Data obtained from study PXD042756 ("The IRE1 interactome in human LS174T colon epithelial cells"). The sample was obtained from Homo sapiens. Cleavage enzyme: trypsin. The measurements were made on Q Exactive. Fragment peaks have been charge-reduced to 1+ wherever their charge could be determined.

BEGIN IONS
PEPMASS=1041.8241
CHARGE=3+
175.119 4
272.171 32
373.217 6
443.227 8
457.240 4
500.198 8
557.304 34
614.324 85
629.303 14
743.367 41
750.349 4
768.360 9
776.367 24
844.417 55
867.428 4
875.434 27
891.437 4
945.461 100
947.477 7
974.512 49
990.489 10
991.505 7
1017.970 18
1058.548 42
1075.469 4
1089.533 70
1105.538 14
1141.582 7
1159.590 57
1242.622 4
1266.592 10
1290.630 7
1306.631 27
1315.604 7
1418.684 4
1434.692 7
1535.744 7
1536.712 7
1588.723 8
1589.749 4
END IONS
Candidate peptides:
1. KQDAWFVVDPESGETQM(+15.99)TLTTEGPSTPR - 99%
Modifications: oxidation on M17
Precursor error: +0.1 ppm
Intensity explained: 88%
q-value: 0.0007
Organism: Homo sapiens
Neutral mass: 3122.450 Da
Stretches of unproven order: K1-A4, P10-E14, P24-S25
Fragment matches: 945.461 -> y9+, 614.324 -> y6+, 1089.533 -> b9+, 1159.590 -> y11+, 844.417 -> y8+, 974.512 -> b8+, 1058.548 -> y10+, 743.367 -> y7+, 557.304 -> y5+, 272.171 -> y2+, 875.434 -> b7+, 1306.631 -> y12+, 776.367 -> b6+, 1017.970 -> y19++, 629.303 -> b5+, 768.360 -> y14++, 443.227 -> b4+, 500.198 -> internal PESGE, 1588.723 -> b14+, 1141.582 -> y11-H2O+, 1535.744 -> y14+, 1434.692 -> y13+, 373.217 -> y3+, 1075.469 -> y20++, 175.119 -> y1+